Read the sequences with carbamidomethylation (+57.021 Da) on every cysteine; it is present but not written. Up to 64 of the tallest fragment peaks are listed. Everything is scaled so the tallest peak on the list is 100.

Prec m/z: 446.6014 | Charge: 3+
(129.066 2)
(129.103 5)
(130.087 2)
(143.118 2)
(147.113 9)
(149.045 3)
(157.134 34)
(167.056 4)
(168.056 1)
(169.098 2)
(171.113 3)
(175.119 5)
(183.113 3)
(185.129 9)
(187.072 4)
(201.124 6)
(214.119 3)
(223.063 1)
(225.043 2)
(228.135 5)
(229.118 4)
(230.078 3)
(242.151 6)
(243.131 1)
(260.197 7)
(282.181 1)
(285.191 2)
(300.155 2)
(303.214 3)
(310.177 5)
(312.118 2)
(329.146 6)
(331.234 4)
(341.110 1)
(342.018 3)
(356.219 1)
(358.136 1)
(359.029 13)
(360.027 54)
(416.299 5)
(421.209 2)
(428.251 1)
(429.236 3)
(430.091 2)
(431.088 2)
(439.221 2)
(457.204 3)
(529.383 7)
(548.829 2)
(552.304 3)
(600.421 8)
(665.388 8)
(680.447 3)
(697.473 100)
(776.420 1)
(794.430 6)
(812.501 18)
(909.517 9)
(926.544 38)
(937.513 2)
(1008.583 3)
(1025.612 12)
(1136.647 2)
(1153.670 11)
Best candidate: ALGAVNDPALLKR - confident, 99%
Formula: C59H104N18O17; Precursor error: -0.2 ppm; Explained intensity: 63%; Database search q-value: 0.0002; Protein: Aminopeptidase (LOC113501529, A0A7E5WDK4); Location: 819-831; Measured neutral mass: 1336.782 Da; Order not fixed by the main ion series: A1-L2
Fragment assignments: 175.119: y1 +R, 303.214: y2 +K, 416.299: y3 +L, 529.383: y4 +L, 600.421: y5 +A, 697.473: y6 +P, 812.501: y7 +D, 926.544: y8 +N, 1025.612: y9 +V, 548.829: y10++ +A, 1153.670: y11 +G, 185.129: b2 +AL, 242.151: b3 +G, 680.447: y6-NH3, 909.517: y8-NH3, 1008.583: y9-NH3, 1136.647: y11-NH3, 157.134: a2, 129.066: GA internal, 143.118: LG-CO internal, 169.098: PA internal, 171.113: LG internal, 214.119: VN internal, 228.135: GAV internal, 230.078: ND internal, 282.181: PAL internal, 329.146: VND internal

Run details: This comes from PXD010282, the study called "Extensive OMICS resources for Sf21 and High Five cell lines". Species listed for the study: Spodoptera frugiperda and Trichoplusia ni. Experimental condition: strain: High Five; material: cells; extract: tryptic peptides, high pH reversed-phase prefractionated; method: MaxQuant Andromeda peak list, HCD FTMS. Cleavage enzyme: trypsin. The peak lists were processed by MaxQuant, which moves fragments of known charge to their 1+ m/z.